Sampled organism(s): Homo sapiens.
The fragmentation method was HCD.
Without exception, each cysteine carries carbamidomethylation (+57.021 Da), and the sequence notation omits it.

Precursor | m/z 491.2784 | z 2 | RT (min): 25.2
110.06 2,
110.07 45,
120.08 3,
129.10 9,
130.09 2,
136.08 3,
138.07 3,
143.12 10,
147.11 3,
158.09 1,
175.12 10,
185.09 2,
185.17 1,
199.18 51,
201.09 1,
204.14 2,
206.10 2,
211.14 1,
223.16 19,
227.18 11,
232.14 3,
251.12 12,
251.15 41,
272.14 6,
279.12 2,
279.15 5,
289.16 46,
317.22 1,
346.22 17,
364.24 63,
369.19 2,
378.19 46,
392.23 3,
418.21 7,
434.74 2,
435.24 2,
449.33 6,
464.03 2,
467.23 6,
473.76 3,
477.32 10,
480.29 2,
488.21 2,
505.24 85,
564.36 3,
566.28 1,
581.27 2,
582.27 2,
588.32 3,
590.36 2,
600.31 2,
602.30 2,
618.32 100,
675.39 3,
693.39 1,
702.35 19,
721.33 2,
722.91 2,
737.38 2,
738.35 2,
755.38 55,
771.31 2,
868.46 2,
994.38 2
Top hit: LIHLSENR 99%
PTMs: none | Theoretical neutral mass: 980.5403 Da | Precursor error: +2.0 ppm | Cleavages seen: 7 of 7 | Source protein: Toll-like receptor 5 (TLR5, O60602) | Position in protein: 427-434 | Species: Homo sapiens | Neutral mass: 980.542 Da | Order not shown by the fragments: none
Fragment assignments: 110.07 -> imm(H), 158.09 -> y1-NH3, 175.12 -> y1, 199.18 -> a2, 223.16 -> IH-CO internal, 227.18 -> b2, 251.15 -> IH internal, 272.14 -> y2-NH3, 289.16 -> y2, 346.22 -> b3-H2O, 364.24 -> b3, 369.19 -> y6-H2O++, 378.19 -> y6++, 418.21 -> y3, 434.74 -> y7++, 435.24 -> y7++ iso1, 467.23 -> HLSE internal, 477.32 -> b4, 488.21 -> y4-NH3, 505.24 -> y4, 564.36 -> b5, 600.31 -> y5-H2O, 618.32 -> y5, 675.39 -> b6-H2O, 693.39 -> b6, 737.38 -> y6-H2O, 738.35 -> y6-NH3, 755.38 -> y6, 868.46 -> y7